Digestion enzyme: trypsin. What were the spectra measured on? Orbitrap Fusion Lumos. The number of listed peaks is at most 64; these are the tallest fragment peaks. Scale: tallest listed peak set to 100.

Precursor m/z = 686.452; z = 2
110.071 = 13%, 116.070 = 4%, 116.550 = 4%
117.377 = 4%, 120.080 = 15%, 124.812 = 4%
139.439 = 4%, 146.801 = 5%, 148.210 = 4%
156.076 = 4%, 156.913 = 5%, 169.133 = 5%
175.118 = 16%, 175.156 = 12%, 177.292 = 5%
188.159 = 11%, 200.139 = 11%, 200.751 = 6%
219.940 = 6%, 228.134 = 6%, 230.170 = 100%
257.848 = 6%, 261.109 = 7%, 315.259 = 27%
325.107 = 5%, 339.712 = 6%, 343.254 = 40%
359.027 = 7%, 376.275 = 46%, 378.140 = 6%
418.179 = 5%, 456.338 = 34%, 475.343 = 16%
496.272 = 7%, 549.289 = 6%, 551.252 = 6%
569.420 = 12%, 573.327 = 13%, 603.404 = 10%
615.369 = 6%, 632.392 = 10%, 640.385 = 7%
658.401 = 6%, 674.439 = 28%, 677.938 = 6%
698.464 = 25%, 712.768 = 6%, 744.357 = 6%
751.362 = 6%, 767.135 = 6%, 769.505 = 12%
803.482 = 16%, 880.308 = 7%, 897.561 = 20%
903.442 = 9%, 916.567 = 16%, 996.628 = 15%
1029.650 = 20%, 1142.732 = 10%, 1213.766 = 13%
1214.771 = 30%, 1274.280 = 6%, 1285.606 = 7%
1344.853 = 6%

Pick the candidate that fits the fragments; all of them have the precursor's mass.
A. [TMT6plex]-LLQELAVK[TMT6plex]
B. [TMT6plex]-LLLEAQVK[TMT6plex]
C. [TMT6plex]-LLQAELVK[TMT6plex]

Option B, [TMT6plex]-LLLEAQVK[TMT6plex]. Matched ions (b and y): 8 for A, 14 for B and 8 for C.

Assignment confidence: secure
Interpreted peaks: 376.28 (y1) | 475.34 (y2) | 603.40 (y3) | 674.44 (y4) | 803.48 (y5) | 916.57 (y6) | 1029.65 (y7) | 343.25 (b1) | 456.34 (b2) | 569.42 (b3) | 698.46 (b4) | 769.51 (b5) | 897.56 (b6) | 996.63 (b7) | 315.26 (a1) | 677.94 (parent-NH3²⁺) | 200.14 (int(QV-CO)) | 228.13 (int(QV)) | 230.17 (intact tag)